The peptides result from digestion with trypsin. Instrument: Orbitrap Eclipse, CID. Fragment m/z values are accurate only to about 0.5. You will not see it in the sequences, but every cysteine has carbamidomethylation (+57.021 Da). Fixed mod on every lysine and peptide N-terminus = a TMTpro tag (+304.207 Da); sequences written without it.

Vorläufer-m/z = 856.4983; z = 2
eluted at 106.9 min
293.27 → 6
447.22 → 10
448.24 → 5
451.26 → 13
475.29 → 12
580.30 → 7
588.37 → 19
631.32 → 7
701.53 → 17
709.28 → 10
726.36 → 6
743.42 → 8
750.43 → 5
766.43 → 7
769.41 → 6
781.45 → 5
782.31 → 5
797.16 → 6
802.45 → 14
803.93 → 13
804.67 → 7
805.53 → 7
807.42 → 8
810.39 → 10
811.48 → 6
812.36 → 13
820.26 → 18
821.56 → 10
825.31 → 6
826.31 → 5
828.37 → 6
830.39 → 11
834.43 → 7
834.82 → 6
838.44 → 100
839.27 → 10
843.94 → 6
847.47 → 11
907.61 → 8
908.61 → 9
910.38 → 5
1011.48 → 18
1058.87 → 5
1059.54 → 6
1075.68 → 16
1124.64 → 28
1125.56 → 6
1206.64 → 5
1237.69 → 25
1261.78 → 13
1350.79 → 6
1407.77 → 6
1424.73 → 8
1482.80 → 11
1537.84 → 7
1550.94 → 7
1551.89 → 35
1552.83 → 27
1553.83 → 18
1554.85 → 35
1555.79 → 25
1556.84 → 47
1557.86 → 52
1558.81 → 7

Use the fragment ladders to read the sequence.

With m/z 856.4983 and charge 2+, the precursor has a neutral mass of 1710.982 Da.

Reading from the C-terminal end, the y series starts at water plus a proton (19.018):
y? 451.26: +432.24 = possibly K(+304.21)
y? 750.43: +299.17 = a gap that may be L/I + W (this step gives no order)
y? 910.38: +159.95 = C(+57.02)
y? 1011.48: +101.10 = T
y? 1124.64: +113.16 = L/I
y? 1237.69: +113.05 = L/I
y? 1350.79: +113.10 = L/I
From the end of the y ladder to the whole peptide (MH+): 361.20 = G with the terminal +304.21

b ions: N-terminus first, starting mass one proton (1.007):
b2 475.29: +474.28 = a gap that may be A + V, or G + L/I, after taking off the terminal +304.21 (this step gives no order)
b3 588.37: +113.08 = L/I
b4 701.53: +113.16 = L/I
b5 802.45: +100.92 = T
b7 1075.68: +273.23 = a gap that may be C(+57.02) + L/I, or S + W (this step gives no order)
b8 1261.78: +186.10 = W
b9 1424.73: +162.95 = Y
b10 1537.84: +113.11 = L/I
Spacing between the final b ion and MH+ minus water: 156.14 = R

Across the two ladders, b 1075.68 to the complement of y 750.43: 113.11 = L/I

Sequence matched: GLLLTCLWYIR (theoretical mass 1710.982 Da). These steps cannot tell L from I.

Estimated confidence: 0.99
Fragment assignments: {"y3": 451.26, "b2": 475.29, "b3": 588.37, "b4": 701.53, "y5": 750.43, "b5": 802.45, "precursor-H2O++": 847.47, "y6": 910.38, "y7": 1011.48, "b7": 1075.68, "y8": 1124.64, "y8 isotope": 1125.56, "y9": 1237.69, "b8": 1261.78, "y10": 1350.79, "b9-NH3": 1407.77, "b9": 1424.73, "b10": 1537.84}